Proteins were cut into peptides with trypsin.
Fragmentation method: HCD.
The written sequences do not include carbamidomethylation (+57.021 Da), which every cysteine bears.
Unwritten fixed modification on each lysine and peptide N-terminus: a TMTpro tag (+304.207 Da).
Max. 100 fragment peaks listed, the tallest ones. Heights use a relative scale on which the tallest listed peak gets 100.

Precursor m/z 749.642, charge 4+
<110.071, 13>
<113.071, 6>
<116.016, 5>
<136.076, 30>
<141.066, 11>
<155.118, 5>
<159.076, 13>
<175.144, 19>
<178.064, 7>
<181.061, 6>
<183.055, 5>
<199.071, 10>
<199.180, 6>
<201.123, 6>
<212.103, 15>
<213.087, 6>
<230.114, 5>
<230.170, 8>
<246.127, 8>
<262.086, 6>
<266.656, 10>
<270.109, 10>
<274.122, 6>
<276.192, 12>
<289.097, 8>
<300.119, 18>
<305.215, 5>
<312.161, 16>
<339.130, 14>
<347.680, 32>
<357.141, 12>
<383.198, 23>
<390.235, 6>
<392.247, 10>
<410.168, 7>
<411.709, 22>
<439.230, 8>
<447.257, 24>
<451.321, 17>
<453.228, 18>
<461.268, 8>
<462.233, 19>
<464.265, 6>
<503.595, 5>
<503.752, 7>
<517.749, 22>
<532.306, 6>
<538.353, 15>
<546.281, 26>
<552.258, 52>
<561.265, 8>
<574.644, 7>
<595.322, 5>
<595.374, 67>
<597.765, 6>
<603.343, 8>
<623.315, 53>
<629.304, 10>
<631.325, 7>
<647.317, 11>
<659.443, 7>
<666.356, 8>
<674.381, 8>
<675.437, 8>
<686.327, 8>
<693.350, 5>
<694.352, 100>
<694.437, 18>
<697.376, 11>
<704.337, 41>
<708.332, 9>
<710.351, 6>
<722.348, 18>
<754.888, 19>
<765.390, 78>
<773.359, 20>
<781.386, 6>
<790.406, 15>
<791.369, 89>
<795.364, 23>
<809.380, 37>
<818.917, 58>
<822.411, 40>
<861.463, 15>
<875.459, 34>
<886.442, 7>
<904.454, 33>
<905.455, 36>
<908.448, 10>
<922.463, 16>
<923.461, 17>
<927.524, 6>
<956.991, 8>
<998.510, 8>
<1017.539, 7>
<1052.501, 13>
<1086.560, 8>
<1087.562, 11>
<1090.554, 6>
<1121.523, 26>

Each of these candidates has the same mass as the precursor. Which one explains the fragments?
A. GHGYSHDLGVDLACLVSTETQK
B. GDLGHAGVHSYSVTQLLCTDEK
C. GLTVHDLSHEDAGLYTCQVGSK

Which one? C, GLTVHDLSHEDAGLYTCQVGSK.

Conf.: confident
Ions assigned:
imm. H	110.071
imm. Y	136.076
cleaved tag	305.215
y1	451.321
b6 2+	464.265
b11 3+	503.595
y2	538.353
b13 3+	546.281
y3	595.374
b4	675.437
y4	694.437
b10 2+	697.376
b11 2+	754.888
b12 2+	790.406
b13 2+	818.917
b14 2+	875.459
b6	927.524
b15 2+	956.991
b16-H2O 2+	998.510